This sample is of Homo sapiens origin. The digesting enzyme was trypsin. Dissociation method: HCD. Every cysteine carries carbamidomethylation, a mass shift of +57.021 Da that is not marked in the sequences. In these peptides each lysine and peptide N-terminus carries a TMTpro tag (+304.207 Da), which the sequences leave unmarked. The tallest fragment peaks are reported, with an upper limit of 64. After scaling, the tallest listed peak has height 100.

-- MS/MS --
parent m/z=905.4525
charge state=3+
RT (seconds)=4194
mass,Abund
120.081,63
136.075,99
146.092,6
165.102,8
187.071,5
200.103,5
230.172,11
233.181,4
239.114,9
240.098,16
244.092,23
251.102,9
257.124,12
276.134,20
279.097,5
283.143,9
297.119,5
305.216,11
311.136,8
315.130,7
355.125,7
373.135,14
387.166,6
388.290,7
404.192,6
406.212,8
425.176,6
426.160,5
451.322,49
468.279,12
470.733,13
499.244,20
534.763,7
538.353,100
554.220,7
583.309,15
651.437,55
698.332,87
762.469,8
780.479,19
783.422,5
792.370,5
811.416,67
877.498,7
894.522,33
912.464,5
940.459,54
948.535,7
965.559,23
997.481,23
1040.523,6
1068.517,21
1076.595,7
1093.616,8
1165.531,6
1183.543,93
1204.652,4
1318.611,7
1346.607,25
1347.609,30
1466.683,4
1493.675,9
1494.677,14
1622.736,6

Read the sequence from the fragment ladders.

The 3+ precursor at m/z 905.4525 corresponds to a neutral mass of 2713.336 Da.

We read the y series from the C-terminus, starting from water plus a proton (19.018):
y1 451.322: +432.304 = K(+304.21)
y2 538.353: +87.031 = S
y3 651.437: +113.084 = L/I
y4 780.479: +129.042 = E
y5 894.522: +114.043 = N
y6 965.559: +71.037 = A
y7 1093.616: +128.057 = Q
The gap from the last y ion to the whole peptide (MH+) is 1620.73, which corresponds to unidentified residues

b series (read from the N-terminus; start 1.007, a proton):
b1 468.279: +467.272 = Y with the terminal +304.21
b2 583.309: +115.030 = D
b3 698.332: +115.023 = D
b4 811.416: +113.084 = L/I
b5 940.459: +129.043 = E
b6 997.481: +57.022 = G
b7 1068.517: +71.036 = A
b8 1183.543: +115.026 = a gap consistent with D
b9 1346.607: +163.064 = Y
b10 1493.675: +147.068 = F

Across the two ladders, b 1493.675 to the complement of y 1093.616: 128.06 = Q

Sequence with mass gaps: YDDLEGA<gap 115.026>YFQQANELSK. L stands for leucine or isoleucine, which have the same mass.

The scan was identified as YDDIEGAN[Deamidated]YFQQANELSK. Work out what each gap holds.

115.026 = N[Deamidated] (calculated 115.027)
Its calculated mass is 2713.337 Da, and the precursor gives 2713.336.

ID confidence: firm, 99%
Annotated peaks: Imm-F 120.08 | Imm-Y 136.08 | int EG 187.07 | int QA 200.10 | int NE 244.09 | int N[Deamidated]Y-CO 251.10 | int QQ 257.12 | int FQ 276.13 | int N[Deamidated]Y 279.10 | int ANE-H2O 297.12 | intact tag 305.22 | int ANE 315.13 | int EGAN[Deamidated] 373.14 | int FQQ 404.19 | y1 451.32 | b1 468.28 | y2 538.35 | b2 583.31 | y3 651.44 | b3 698.33 | y4-H2O 762.47 | y4 780.48 | a4 783.42 | b4 811.42 | y5-NH3 877.50 | y5 894.52 | a5 912.46 | b5 940.46 | y6-NH3 948.54 | y6 965.56 | b6 997.48 | a7 1040.52 | b7 1068.52 | y7-NH3 1076.60 | y7 1093.62 | b8-H2O 1165.53 | b8 1183.54 | y8-NH3 1204.65 | a9 1318.61 | b9 1346.61 | b9 M+1 1347.61 | b10 1493.68 | b10 M+1 1494.68